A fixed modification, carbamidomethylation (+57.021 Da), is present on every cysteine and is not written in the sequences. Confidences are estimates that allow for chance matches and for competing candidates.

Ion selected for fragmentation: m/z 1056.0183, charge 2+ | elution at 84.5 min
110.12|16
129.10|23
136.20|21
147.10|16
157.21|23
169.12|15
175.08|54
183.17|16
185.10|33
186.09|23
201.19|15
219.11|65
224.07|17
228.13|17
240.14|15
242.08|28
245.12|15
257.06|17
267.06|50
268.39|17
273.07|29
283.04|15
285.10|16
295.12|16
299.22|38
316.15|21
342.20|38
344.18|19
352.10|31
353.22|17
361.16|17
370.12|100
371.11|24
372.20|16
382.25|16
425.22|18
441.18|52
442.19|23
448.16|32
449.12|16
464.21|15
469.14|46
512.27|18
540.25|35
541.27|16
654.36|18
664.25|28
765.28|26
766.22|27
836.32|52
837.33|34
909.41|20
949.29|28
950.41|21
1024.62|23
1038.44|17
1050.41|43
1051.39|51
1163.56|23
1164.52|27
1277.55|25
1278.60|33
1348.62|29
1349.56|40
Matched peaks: 175.08 is y1 | 361.16 is y2 | 448.16 is y3 | 765.28 is y6 | 836.32 is y7 | 949.29 is y8 | 1050.41 is y9 | 1163.56 is y10 | 1277.55 is y11 | 1348.62 is y12 | 295.12 is b2 | 344.18 is y2-NH3 | 267.06 is a2 | 664.25 is y5 or b7 | 837.33 is y7 isotope | 950.41 is y8 isotope
Peptide call: YMPSGGAVANLTLATSESWR - 0.99
Modifications: none
Formula: C92H143N25O30S
Calculated monoisotopic mass: 2110.0153 Da
Explained intensity: 28%
Bond coverage: 11 of 19
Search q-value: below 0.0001
Neutral mass: 2110.022 Da

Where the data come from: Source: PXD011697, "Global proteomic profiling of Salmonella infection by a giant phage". Sample source (organism): Salmonella phage SPN3US. Experimental condition: material: cells; medium: M9CA medium with glucose. Proteins were digested with trypsin. Source instrument: Orbitrap Fusion Lumos. Expect fragment mass errors of up to 0.5 m/z.